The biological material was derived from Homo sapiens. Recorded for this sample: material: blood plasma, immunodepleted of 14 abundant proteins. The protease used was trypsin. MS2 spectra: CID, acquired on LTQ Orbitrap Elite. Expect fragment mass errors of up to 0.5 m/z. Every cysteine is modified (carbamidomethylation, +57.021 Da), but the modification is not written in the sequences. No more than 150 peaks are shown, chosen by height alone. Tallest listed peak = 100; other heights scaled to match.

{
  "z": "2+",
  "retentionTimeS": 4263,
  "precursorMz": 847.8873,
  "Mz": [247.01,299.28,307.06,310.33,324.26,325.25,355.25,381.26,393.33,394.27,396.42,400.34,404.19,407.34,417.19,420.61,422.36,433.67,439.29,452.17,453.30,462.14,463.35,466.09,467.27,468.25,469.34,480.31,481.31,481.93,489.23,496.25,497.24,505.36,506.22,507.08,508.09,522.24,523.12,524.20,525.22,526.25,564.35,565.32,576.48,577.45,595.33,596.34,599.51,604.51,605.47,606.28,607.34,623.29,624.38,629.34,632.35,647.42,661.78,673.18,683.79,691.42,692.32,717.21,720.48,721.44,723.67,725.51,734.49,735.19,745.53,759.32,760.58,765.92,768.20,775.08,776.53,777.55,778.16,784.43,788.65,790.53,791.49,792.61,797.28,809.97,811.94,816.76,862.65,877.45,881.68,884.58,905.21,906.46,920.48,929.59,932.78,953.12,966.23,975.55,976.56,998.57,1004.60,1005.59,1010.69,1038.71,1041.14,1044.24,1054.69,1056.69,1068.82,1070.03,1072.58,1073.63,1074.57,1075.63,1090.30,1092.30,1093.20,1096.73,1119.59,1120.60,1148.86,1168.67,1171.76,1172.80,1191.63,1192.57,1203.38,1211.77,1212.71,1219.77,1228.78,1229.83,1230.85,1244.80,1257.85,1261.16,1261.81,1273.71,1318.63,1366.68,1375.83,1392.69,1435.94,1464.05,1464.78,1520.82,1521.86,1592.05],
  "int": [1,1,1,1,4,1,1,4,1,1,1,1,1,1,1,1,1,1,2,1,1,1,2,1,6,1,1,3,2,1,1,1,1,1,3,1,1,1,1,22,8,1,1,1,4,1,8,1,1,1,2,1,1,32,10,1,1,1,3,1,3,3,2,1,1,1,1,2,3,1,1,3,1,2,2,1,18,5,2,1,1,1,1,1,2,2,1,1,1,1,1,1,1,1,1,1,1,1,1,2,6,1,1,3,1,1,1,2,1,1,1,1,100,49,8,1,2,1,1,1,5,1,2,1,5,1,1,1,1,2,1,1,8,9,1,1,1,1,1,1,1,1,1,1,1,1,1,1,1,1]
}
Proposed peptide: [Formyl]-DWHGVPGQVDAAMAGR (highly likely)
Formula: C72H107N23O23S; Mass error: -1.8 ppm; Intensity explained: 69%; Bond coverage: 6 of 15; Protein: Vitronectin (VTN, P04004); Protein positions: 338-353; Measured neutral mass: 1693.760 Da
Ion assignments:
576.48,y6
691.42,y7
1072.58,y11
1171.76,y12
1228.78,y13
776.53,y15²⁺
467.27,b3
524.20,b4
623.29,b5
1119.59,b10
1211.77,y13-NH3
506.22,b4-H2O
759.32,b7-H2O
439.29,a3
595.33,a5
976.56,a9
468.25,b3 M+1
507.08,b4-H2O M+1
525.22,b4 M+1
577.45,y6 M+1
624.38,b5 M+1
1073.63,y11 M+1
1120.60,b10 M+1
1172.80,y12 M+1
1212.71,y13-NH3 M+1